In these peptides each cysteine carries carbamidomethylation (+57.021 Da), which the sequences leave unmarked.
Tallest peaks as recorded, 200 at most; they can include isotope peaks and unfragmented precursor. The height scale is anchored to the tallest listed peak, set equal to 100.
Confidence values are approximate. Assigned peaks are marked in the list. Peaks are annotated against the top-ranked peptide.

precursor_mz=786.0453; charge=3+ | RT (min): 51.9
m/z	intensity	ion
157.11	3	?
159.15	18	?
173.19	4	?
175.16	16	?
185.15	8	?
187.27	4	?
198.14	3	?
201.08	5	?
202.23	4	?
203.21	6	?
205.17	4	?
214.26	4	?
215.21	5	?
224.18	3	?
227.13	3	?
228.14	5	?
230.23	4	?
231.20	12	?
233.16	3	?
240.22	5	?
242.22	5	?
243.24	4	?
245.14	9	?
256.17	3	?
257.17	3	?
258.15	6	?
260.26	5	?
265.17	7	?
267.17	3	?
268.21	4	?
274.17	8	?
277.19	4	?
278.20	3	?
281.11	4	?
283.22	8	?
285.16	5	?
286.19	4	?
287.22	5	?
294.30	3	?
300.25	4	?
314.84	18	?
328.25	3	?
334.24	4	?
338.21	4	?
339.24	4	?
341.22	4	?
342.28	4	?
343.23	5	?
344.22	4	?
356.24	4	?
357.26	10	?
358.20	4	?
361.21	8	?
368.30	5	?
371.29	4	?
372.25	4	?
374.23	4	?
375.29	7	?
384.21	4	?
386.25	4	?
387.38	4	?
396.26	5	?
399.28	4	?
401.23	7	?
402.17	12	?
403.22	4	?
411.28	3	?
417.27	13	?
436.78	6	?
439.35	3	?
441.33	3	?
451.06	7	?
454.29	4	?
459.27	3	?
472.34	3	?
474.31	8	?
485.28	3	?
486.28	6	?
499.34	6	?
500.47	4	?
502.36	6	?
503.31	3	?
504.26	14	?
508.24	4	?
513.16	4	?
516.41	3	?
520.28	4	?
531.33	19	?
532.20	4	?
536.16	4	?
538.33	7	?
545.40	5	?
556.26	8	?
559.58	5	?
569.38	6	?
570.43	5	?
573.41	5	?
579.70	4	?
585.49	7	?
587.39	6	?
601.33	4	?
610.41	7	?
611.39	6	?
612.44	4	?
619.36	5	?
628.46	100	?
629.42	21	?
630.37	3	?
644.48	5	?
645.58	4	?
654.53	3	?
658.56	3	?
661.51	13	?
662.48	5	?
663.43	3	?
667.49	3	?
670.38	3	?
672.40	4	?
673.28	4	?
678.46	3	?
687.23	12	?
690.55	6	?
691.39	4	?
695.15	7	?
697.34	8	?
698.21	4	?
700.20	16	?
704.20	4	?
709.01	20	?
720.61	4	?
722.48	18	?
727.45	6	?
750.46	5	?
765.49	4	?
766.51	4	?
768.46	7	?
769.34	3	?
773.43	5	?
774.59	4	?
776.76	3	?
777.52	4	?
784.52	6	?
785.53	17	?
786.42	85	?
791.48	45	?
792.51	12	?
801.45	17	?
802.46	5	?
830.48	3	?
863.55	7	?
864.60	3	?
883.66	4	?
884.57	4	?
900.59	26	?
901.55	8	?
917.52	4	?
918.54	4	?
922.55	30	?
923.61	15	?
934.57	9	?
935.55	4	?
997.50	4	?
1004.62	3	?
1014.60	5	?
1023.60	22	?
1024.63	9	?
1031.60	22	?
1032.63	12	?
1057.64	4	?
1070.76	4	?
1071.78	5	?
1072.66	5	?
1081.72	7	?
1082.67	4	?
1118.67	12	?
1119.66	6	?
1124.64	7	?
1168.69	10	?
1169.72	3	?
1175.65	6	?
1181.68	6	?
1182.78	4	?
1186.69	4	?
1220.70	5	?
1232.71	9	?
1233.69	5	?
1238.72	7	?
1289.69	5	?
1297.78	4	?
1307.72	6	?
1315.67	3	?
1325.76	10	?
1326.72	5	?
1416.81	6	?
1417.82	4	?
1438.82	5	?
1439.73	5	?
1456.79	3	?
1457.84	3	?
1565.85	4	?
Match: unidentified

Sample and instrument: Species: Homo sapiens. Sample conditions: material: skeletal muscle biopsy; clinical group: healthy (no neuromuscular disorder); extract: whole tissue protein lysate, tryptic digest. Digested with trypsin. Setup: Orbitrap Fusion Lumos, HCD. MS2 resolution: low (0.5 m/z tolerance).